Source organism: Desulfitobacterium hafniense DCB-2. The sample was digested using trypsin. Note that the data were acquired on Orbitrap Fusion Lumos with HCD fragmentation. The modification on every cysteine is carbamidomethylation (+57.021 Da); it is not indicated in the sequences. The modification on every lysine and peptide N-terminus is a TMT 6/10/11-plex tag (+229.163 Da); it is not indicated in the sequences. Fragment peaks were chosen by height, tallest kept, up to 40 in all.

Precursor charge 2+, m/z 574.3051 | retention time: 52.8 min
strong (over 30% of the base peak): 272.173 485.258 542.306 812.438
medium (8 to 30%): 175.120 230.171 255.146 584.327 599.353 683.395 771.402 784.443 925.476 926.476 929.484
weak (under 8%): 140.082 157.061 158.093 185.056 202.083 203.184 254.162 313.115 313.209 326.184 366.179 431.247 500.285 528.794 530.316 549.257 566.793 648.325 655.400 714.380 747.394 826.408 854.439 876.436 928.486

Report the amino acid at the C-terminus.
Arginine, R.

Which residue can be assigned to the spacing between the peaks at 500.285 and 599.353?
The step is 99.068; valine (V) has residue mass 99.068 and matches it.

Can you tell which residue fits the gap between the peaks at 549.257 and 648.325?
A residue mass of 99.068, that of valine (V), matches the observed gap of 99.068.

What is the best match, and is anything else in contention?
{"M[+15.9949]GDVVEPR": "99%"}

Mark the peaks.
158.093: y1-17
175.120: y1
230.171: cleaved tag
254.162: y2-18
255.146: y2-17
272.173: y2
485.258: b3-64
500.285: y4
542.306: precursor-64^2
549.257: b3
584.327: b4-64
599.353: y5
648.325: b4
683.395: b5-64
714.380: y6
747.394: b5
771.402: y7
812.438: b6-64
876.436: b6